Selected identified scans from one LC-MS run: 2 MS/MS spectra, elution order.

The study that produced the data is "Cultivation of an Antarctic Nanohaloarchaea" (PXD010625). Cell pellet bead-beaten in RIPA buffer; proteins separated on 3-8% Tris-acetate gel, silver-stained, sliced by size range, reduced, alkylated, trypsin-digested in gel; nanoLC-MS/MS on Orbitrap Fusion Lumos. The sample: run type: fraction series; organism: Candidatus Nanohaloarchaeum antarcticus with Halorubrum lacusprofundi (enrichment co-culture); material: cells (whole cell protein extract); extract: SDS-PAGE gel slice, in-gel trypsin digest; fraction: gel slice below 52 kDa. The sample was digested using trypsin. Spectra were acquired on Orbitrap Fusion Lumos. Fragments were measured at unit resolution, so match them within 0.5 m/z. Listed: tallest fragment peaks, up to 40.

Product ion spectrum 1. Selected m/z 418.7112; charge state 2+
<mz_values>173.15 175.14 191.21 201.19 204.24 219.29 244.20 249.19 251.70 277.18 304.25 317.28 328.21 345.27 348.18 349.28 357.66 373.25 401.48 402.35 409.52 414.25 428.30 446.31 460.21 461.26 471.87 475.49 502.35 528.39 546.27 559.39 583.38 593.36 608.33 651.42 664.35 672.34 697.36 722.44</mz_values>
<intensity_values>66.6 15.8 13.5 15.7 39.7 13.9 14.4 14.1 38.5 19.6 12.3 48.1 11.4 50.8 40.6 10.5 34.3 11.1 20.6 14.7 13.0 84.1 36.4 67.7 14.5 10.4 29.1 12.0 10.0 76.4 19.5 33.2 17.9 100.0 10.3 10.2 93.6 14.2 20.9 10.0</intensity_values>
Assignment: GDAFEIGK
Estimated probability: 90%
Annotation: b2 at 173.15, y2 at 204.24, b3 at 244.20, y3 at 317.28, b4-H2O at 373.25, y4 at 446.31, y5 at 593.36, y6 at 664.35, b7-H2O at 672.34

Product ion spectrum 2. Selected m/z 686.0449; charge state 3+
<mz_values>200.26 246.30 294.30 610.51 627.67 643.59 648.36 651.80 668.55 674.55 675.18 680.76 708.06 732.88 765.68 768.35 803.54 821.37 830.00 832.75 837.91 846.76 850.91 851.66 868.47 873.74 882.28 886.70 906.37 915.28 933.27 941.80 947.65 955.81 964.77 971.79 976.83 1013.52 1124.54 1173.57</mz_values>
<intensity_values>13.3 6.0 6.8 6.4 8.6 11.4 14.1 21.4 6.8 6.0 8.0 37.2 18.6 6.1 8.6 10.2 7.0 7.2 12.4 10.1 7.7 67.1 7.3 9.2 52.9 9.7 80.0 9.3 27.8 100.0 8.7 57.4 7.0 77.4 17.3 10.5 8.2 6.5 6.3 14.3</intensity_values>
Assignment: NLGLEDERGLRPVLEAFK
Estimated probability: 99%
Annotation: y2 at 294.30, y16^3 at 610.51, b11^2 at 627.67, y11^2 at 643.59, y17^3 at 648.36, y12^2 at 708.06, y13^2 at 765.68, y7 at 803.54, y14^2 at 830.00, b15^2 at 846.76, b16^2 at 882.28, y15^2 at 886.70, y16^2 at 915.28, b17^2 at 955.81, y17^2 at 971.79